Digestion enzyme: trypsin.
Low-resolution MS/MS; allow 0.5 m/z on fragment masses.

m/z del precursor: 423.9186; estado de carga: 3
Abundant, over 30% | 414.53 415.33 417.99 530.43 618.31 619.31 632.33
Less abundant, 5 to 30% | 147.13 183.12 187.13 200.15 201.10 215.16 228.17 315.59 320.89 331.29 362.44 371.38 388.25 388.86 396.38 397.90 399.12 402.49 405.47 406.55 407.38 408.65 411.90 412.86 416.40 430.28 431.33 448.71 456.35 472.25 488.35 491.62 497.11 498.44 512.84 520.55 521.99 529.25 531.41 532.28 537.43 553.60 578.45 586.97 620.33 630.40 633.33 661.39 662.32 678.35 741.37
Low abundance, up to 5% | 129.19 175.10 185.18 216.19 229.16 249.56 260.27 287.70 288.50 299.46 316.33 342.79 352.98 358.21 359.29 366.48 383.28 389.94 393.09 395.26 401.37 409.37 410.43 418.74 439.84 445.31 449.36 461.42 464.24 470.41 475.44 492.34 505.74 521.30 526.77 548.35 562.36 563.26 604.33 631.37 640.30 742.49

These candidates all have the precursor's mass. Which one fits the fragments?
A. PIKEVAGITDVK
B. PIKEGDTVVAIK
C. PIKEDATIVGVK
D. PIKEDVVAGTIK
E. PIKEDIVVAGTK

Answer: B
Matched b and y ion counts: 9 for A, 18 for B, 7 for C, 8 for D and 8 for E.

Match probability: 99%
Peak annotations:
ion	m/z
p-H2O+++	417.99
y10++	530.43
y11++	586.97
b8-H2O++	411.90
y4	430.28
b6++	320.89
y3	331.29
y6	630.40
y5	529.25
a2	183.12
y4 M+1	431.33
b7	741.37
y1	147.13
b6	640.30
y2	260.27
b7 M+1	742.49
y6 M+1	631.37